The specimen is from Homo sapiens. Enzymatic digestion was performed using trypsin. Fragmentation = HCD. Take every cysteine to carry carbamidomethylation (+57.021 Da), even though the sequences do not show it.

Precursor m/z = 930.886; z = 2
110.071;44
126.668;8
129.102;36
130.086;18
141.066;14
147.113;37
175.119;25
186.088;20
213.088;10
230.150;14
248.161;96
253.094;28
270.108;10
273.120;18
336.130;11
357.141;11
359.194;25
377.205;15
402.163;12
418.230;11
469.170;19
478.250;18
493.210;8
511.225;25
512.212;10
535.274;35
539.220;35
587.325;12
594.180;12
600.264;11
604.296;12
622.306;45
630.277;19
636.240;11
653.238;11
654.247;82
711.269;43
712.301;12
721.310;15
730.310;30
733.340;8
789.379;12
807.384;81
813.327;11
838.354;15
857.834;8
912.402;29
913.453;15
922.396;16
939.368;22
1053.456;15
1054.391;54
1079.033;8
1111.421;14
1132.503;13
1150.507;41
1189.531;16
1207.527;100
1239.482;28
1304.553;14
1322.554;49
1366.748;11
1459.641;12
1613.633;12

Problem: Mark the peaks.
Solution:
y1	147.113
y2	248.161
y3	377.205
y4	478.250
y5	535.274
y6	622.306
y8	807.384
y10	1053.456
y11	1150.507
y12	1207.527
y13	1322.554
y14++	730.310
y16++	838.354
b2	186.088
b3	273.120
b4	402.163
b5	539.220
b6	654.247
b7	711.269
b9	939.368
b10	1054.391
b11	1111.421
b12	1239.482
b17++	857.834
y1-H2O	129.102
y1-NH3	130.086
y2-H2O	230.150
y3-H2O	359.194
y6-H2O	604.296
y7-NH3	733.340
y8-H2O	789.379
y11-H2O	1132.503
y13-H2O	1304.553
y14-H2O++	721.310
b6-H2O	636.240
a5	511.225
int(HN[+0.9840])	253.094
int(N[+0.9840]GP)	270.108
int(SEHN[+0.9840])	469.170
imm. H	110.071

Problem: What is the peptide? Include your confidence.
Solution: ANSEHN[+0.9840]GPMDGQSGTETK 99%

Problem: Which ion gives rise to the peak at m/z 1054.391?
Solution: m/z: 1054.391 | Ion: b10 | Description: the first 10 residues (ANSEHNGPMD), charge 1+

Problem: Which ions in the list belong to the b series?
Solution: b2, b3, b4, b5, b6, b7, b9, b10, b11, b12 and b17.

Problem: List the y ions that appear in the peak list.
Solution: y1, y2, y3, y4, y5, y6, y8, y10, y11, y12, y13, y14 and y16.

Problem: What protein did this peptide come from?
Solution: Heat shock 70 kDa protein 4L (HSPA4L, O95757), residues 802 to 819.